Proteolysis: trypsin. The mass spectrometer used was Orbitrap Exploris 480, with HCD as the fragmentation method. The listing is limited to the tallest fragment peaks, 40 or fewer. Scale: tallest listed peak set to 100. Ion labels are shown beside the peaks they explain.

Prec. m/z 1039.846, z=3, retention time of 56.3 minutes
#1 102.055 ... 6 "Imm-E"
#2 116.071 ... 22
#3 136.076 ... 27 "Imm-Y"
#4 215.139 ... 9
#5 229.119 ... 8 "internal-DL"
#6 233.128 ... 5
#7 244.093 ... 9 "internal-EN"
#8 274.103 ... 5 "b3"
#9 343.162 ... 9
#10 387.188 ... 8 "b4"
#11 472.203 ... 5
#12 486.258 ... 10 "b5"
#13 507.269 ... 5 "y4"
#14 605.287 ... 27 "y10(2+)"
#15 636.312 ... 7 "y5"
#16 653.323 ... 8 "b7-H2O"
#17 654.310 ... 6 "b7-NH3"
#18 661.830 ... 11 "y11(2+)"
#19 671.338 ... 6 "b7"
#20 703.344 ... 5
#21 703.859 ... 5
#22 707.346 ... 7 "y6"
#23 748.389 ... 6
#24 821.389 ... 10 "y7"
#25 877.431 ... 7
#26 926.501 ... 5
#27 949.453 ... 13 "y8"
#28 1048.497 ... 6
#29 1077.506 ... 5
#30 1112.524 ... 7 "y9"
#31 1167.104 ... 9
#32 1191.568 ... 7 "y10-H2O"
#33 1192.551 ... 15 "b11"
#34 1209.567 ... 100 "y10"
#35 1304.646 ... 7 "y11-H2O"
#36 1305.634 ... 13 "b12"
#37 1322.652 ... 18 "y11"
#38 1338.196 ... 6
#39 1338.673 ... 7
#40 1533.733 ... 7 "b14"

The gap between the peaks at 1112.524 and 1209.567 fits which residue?
Here the gap is 97.043, a match for proline (P) with its residue mass of 97.053.

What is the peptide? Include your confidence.
#1 GTDLVNATYEQLIDYVLPYQNAENAFR 0.99